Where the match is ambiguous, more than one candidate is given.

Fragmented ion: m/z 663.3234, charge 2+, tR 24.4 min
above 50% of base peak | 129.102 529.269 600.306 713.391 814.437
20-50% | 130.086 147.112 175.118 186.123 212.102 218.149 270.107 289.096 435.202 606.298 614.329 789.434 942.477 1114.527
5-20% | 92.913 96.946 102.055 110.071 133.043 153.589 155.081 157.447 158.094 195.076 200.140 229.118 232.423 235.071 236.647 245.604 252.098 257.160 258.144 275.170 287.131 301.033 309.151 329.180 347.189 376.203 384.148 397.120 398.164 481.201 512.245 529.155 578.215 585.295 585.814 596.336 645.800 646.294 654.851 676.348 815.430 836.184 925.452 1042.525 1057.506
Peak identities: 175.12 -> y1 +R, 529.27 -> y5, 600.31 -> y6 +A, 713.39 -> y7 +I, 814.44 -> y8 +T, 942.48 -> y9 +Q, 1057.51 -> y10 +D, 1114.53 -> y11 +G, 606.30 -> y12++ +P, 212.10 -> b2 +NP, 384.15 -> b4 +GD, 158.09 -> y1-NH3, 287.13 -> y2-NH3, 512.25 -> y5-NH3, 925.45 -> y9-NH3, 195.08 -> b2-NH3, 252.10 -> b3-NH3, 270.11 -> internal PGD, 398.16 -> internal PGDQ, 102.06 -> Imm-E
Plausible peptides: {"NPGDQTIAPGAER": "99%"}
Modifications: none | Elemental formula: C54H88N18O21 | Theoretical neutral mass: 1324.6371 Da | Error: -3.7 ppm | Intensity explained: 45% | Bonds covered: 9 of 12 | Protein match: Plastocyanin-like domain-containing protein (NITMOv2_3660, A0A0K2GHG0) | Protein positions: 1331-1343 | Order not fixed by the main ion series: P9-E12

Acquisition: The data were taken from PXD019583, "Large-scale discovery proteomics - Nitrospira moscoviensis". Species of origin: Nitrospira moscoviensis. For digestion, trypsin was used. Spectrometer: Q Exactive.